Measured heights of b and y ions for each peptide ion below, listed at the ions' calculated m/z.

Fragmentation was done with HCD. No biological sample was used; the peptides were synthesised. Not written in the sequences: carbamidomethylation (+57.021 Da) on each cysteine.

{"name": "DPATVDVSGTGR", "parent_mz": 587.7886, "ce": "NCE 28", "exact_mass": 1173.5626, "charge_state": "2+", "mz_array": [175.12,213.09,232.14,284.12,333.19,385.17,390.21,395.71,477.24,484.24,530.28,576.31,599.27,691.34,698.34,785.37,790.41,891.45,962.49], "intensity_array": [2,34,3,48,2,38,14,1,36,9,13,34,10,100,6,2,82,77,29], "label": ["y1+","b2+","y2+","b3+","y3+","b4+","y4+","y8++","y5+","b5+","y11++","y6+","b6+","y7+","b7+","b8+","y8+","y9+","y10+"]}

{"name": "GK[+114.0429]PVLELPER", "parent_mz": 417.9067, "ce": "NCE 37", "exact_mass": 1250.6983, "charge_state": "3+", "mz_array": [175.12,201.11,300.17,304.16,397.22,401.21,496.29,514.30,609.37,643.34,738.41,756.43,855.49], "intensity_array": [51,16,13,15,2,100,16,35,7,25,5,11,3], "label": ["y1+","y3++","b2+","y2+","b3+","y3+","b4+","y4+","b5+","y5+","b6+","y6+","y7+"]}

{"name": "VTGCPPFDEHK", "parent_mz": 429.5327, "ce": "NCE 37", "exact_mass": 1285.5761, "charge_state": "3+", "mz_array": [147.11,201.12,258.14,284.17,386.68,413.21,418.18,435.21,515.23,528.24,675.31,772.36,869.42], "intensity_array": [19,22,1,50,18,18,10,31,3,23,27,80,100], "label": ["y1+","b2+","b3+","y2+","y6++","y3+","b4+","y7++","b5+","y4+","y5+","y6+","y7+"]}

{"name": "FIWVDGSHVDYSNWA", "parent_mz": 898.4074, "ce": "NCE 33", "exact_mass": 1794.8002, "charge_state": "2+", "mz_array": [261.16,276.13,390.18,447.24,496.22,546.31,578.77,661.33,718.36,805.39,942.45,991.43,1041.52,1078.46,1135.48,1156.54,1250.51,1319.61,1349.58,1406.64,1520.68,1535.66], "intensity_array": [98,100,8,75,96,16,4,4,4,8,43,10,41,4,12,49,18,29,14,16,75,18], "label": ["b2+","y2+","y3+","b3+","y8++","b4+","b10++","b5+","b6+","b7+","b8+","y8+","b9+","y9+","y10+","b10+","y11+","b11+","y12+","b12+","b13+","y13+"]}

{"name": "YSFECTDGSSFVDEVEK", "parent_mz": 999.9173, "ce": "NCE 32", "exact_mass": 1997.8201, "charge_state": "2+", "mz_array": [147.11,251.10,276.16,375.22,398.17,504.27,527.21,619.29,687.24,718.36,736.81,788.29,865.43,874.87,903.32,918.39,952.46,1039.49,1096.52,1211.54,1281.47,1312.59,1472.62,1601.66,1748.73], "intensity_array": [32,52,47,45,17,57,32,100,5,49,7,1,37,2,4,3,48,25,89,66,1,64,48,13,3], "label": ["y1+","b2+","y2+","y3+","b3+","y4+","b4+","y5+","b5+","y6+","y13++","b6+","y7+","y15++","b7+","y16++","y8+","y9+","y10+","y11+","b11+","y12+","y13+","y14+","y15+"]}

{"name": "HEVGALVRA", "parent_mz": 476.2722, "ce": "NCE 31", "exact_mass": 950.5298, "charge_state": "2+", "mz_array": [246.16,267.11,304.16,345.22,366.18,431.75,494.24,529.35,586.37,607.32,685.44,706.39,814.48], "intensity_array": [2,59,2,2,8,3,3,3,39,4,100,1,65], "label": ["y2+","b2+","b6++","y3+","b3+","b8++","b5+","y5+","y6+","b6+","y7+","b7+","y8+"]}

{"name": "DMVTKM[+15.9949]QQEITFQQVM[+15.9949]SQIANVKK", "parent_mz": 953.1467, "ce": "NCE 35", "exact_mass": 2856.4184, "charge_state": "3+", "mz_array": [147.11,247.07,275.21,346.14,374.28,447.19,488.32,489.72,554.24,559.36,575.29,661.31,672.44,722.32,850.38,887.53,978.44,1034.57,1107.48,1133.63,1220.56,1261.69], "intensity_array": [56,100,51,30,18,25,25,10,18,52,10,28,26,9,15,35,14,30,20,19,11,13], "label": ["y1+","b2+","y2+","b3+","y3+","b4+","y4+","b8++","b9++","y5+","b5+","b11++","y6+","b6+","b7+","y8+","b8+","y9+","b9+","y10+","b10+","y11+"]}

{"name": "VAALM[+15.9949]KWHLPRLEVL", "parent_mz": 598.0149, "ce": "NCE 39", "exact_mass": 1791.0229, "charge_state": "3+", "mz_array": [132.10,171.11,231.17,242.15,355.23,360.21,488.80,581.84,629.40,645.89,719.41,726.45,775.95,781.44,811.47,839.53,846.98,976.59,1162.67,1290.77], "intensity_array": [14,48,3,14,1,2,4,3,6,6,9,100,2,3,4,40,3,58,40,11], "label": ["y1+","b2+","y2+","b3+","b4+","y3+","y8++","y9++","y5+","y10++","y11++","y6+","y12++","b13++","y13++","y7+","y14++","y8+","y9+","y10+"]}